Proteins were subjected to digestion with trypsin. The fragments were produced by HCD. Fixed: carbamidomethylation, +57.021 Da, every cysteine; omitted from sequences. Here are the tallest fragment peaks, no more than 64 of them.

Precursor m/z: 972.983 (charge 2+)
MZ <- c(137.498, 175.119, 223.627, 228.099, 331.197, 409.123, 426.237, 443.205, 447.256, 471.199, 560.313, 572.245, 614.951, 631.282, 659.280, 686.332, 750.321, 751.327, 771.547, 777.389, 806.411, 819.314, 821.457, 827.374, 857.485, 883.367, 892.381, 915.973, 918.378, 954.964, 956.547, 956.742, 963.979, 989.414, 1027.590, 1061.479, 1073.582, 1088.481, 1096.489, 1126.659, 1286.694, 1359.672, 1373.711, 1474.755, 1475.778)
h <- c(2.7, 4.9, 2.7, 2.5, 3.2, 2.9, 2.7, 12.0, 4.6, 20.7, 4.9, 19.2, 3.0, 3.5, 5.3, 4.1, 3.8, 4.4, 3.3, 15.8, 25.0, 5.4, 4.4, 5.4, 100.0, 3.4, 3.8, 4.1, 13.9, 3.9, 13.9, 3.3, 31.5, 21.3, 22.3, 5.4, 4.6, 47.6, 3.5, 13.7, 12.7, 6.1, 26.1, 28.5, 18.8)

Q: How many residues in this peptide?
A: It has 18 residues.

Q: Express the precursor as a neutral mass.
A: The neutral mass is 1943.951 Da, from (m/z − 1.00728) × 2.

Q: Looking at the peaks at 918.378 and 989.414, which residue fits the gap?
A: Between the peaks lies a gap of 71.036, matching alanine (A), for which the residue mass is 71.037.

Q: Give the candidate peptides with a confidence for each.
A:
- DAFHTSCVAVPSISQGLR (confidence 99%)

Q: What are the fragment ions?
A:
175.12 y1
443.21 a4
471.20 b4
560.31 y5
572.25 b5
631.28 a6
659.28 b6
806.41 y15 2+
819.31 b7
857.49 y8
918.38 b8
956.55 y9
963.98 p-H2O 2+
989.41 b9
1027.59 y10
1088.48 b10
1126.66 y11
1286.69 y12
1373.71 y13
1474.76 y14

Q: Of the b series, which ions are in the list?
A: b4, b5, b6, b7, b8, b9 and b10.

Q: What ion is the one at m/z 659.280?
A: m/z 659.280 is b6: the first 6 residues (DAFHTS), charge 1+.

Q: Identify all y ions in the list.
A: y1, y5, y8, y9, y10, y11, y12, y13, y14 and y15.